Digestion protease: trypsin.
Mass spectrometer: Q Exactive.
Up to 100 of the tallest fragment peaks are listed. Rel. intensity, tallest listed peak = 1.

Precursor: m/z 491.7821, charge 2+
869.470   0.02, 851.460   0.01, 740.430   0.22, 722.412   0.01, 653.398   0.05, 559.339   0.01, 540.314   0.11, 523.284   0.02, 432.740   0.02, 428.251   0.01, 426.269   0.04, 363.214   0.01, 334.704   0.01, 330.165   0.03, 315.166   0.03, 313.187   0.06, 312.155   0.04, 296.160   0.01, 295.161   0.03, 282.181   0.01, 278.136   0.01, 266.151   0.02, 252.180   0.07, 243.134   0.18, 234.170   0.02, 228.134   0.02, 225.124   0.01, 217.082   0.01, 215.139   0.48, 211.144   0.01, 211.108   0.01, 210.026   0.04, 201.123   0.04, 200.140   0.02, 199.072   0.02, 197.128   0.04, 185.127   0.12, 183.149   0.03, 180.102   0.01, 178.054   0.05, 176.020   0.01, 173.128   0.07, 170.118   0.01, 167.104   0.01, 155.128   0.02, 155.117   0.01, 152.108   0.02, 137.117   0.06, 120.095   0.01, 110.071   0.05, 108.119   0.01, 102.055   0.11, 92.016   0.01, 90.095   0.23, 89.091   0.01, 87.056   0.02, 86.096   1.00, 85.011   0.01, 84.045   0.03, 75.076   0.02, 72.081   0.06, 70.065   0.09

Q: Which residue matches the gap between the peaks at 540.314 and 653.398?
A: A residue mass of 113.084, that of leucine or isoleucine (L/I), matches the observed gap of 113.084.

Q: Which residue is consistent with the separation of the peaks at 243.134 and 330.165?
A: The residue matching the gap of 87.031 is serine (S), residue mass 87.032.

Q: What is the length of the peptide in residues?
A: Its length is 8 residues.

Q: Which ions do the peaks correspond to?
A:
* 84.045 = imm. E-H2O
* 86.096 = imm. L/I
* 87.056 = imm. N
* 102.055 = imm. E
* 173.128 = int. SL-CO
* 185.127 = y1
* 199.072 = int. ES-H2O
* 200.140 = int. LN-CO
* 201.123 = int. SL
* 215.139 = a2
* 217.082 = int. ES
* 225.124 = b2-H2O
* 228.134 = int. LN
* 243.134 = b2
* 296.160 = y2-NH3
* 312.155 = b3-H2O
* 313.187 = y2
* 315.166 = int. SLN
* 330.165 = b3
* 426.269 = y3
* 428.251 = int. SLNI
* 523.284 = y4-NH3
* 540.314 = y4
* 653.398 = y5
* 722.412 = y6-H2O
* 740.430 = y6
* 851.460 = y7-H2O
* 869.470 = y7

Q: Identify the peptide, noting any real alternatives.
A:
  LESLNIQR[Label:13C(6)15N(4)] | high, 99%